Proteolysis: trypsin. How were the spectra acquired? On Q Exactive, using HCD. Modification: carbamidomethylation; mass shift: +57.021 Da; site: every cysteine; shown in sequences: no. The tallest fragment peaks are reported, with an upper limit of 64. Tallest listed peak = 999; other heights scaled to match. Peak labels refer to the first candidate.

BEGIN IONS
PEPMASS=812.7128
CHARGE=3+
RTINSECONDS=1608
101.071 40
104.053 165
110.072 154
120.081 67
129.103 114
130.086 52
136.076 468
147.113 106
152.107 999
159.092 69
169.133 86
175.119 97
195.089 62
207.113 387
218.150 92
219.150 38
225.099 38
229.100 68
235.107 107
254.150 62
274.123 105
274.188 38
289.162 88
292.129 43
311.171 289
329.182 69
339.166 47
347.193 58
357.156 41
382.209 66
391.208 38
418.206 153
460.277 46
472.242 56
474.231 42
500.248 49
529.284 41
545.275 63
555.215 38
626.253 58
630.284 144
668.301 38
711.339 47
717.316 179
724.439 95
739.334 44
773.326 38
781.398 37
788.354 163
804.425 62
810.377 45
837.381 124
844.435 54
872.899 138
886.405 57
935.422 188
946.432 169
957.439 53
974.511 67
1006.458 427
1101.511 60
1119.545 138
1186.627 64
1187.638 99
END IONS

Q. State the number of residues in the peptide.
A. Length: 23 residues.

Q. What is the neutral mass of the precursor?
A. Computed: 2435.117 Da. Method: (m/z − 1.00728) × 3.

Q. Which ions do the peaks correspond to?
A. 175.119 -> y1 +R; 289.162 -> y2 +N; 418.206 -> y3 +E; 630.284 -> y5 +PD; 717.316 -> y6 +S; 788.354 -> y7 +A; 935.422 -> y8 +F; 1006.458 -> y9 +A; 1119.545 -> y10 +I; 837.381 -> y16^2; 872.899 -> y17^2 +A; 946.432 -> y18^2 +F; 1101.511 -> y21^2 +GGK[Crotonyl]; 235.107 -> b2 +AY; 292.129 -> b3 +G; 545.275 -> b5 +GK[Crotonyl]; 207.113 -> a2; 225.099 -> int. SH; 254.150 -> int. GK[Crotonyl]; 311.171 -> int. GGK[Crotonyl]; 474.231 -> int. YGGK[Crotonyl]; 110.072 -> H immonium; 120.081 -> F immonium; 136.076 -> Y immonium

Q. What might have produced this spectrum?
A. AYGGK[Crotonyl]FAGTGDSHIAFASPDENR [confident]

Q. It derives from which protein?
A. 2',3'-cyclic-nucleotide 2'-phosphodiesterase/3'-nucleotidase (cpdB, P08331), residues 546 to 568.

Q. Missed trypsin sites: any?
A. None were missed.

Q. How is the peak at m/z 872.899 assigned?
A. Identity of m/z 872.899: y17^2 - the last 17 residues (AGTGDSHIAFASPDENR), charge 2+.